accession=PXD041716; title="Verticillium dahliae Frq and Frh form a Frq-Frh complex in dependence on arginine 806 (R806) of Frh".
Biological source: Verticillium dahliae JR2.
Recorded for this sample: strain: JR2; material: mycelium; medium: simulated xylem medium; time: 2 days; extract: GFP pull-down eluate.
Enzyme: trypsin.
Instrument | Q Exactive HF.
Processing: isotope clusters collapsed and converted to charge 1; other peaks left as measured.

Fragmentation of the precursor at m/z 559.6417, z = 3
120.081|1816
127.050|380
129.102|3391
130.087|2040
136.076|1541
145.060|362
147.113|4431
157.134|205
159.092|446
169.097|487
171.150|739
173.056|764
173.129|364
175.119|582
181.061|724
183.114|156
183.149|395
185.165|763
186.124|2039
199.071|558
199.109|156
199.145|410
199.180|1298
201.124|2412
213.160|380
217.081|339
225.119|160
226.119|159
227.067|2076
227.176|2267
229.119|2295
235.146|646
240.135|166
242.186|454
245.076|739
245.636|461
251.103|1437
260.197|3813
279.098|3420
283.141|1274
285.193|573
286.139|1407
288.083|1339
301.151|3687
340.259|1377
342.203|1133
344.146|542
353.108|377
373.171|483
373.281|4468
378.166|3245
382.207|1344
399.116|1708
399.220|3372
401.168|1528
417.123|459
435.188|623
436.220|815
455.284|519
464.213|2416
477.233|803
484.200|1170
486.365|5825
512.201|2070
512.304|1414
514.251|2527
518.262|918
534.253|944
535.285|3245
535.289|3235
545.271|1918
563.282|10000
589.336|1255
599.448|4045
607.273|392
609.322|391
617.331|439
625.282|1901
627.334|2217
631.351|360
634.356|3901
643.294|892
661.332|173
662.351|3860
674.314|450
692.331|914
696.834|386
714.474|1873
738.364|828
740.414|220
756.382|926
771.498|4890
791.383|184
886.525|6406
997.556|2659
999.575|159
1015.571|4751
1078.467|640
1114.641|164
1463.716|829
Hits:
1) GKDYVVEDGDILLIK, probability 99%
PTMs: none
Formula: C76H125N17O25
Matched intensity: 73%
Backbone bonds with an ion: 13 of 14
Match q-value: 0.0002
Species: Verticillium dahliae
Order not fixed by the main ion series: G1-K2
Assignments: 147.113 -> y1, 260.197 -> y2, 373.281 -> y3, 486.365 -> y4, 599.448 -> y5, 714.474 -> y6, 771.498 -> y7, 886.525 -> y8, 1015.571 -> y9, 1114.641 -> y10, 186.124 -> b2, 301.151 -> b3, 464.213 -> b4, 563.282 -> b5, 662.351 -> b6, 1078.467 -> b10, 129.102 -> y1-H2O, 130.087 -> y1-NH3, 242.186 -> y2-H2O, 997.556 -> y9-H2O, 169.097 -> b2-NH3, 283.141 -> b3-H2O, 545.271 -> b5-H2O, 436.220 -> a4, 535.289 -> a5, 634.356 -> a6, 145.060 -> DG-CO internal, 171.150 -> VV-CO internal, 173.056 -> DG internal, 199.145 -> VV internal, 199.180 -> IL-CO internal, 201.124 -> VE-CO internal, 217.081 -> ED-CO internal, 227.067 -> ED-H2O internal, 227.176 -> IL internal, 229.119 -> VE internal, 245.076 -> ED internal, 251.103 -> DY-CO internal, 279.098 -> DY internal, 286.139 -> GDI internal, 288.083 -> DGD internal, 340.259 -> ILL internal, 342.203 -> DIL internal, 344.146 -> VED internal, 378.166 -> DYV internal, 401.168 -> VEDG internal, 417.123 -> EDGD internal, 455.284 -> DILL internal, 477.233 -> DYVV internal, 136.076 -> immonium Y